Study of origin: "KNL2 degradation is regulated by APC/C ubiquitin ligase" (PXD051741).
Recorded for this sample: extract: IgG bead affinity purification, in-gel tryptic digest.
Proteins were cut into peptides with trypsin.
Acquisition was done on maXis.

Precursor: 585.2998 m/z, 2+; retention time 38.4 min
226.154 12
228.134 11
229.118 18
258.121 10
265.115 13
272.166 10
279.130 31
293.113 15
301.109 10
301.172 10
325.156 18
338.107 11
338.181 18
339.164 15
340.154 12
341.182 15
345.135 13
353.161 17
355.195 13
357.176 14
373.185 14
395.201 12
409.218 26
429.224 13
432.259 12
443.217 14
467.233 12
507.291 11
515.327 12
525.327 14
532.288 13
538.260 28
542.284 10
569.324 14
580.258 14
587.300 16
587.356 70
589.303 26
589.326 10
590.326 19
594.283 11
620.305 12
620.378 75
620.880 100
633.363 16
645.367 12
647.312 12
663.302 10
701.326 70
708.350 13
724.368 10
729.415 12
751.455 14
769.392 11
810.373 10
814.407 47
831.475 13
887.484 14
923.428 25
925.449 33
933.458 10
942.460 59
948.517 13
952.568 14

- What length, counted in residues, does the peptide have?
  Residues: 9.

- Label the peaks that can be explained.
  409.218 [y3], 538.260 [y4], 701.326 [y5], 814.407 [y6], 942.460 [y7], 228.134 [b2], 338.181 [b3-H2O], 339.164 [b3-NH3]

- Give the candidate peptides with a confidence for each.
  QVQLYEFSR
Reliability: 0.99

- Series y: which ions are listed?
  y3, y4, y5, y6 and y7.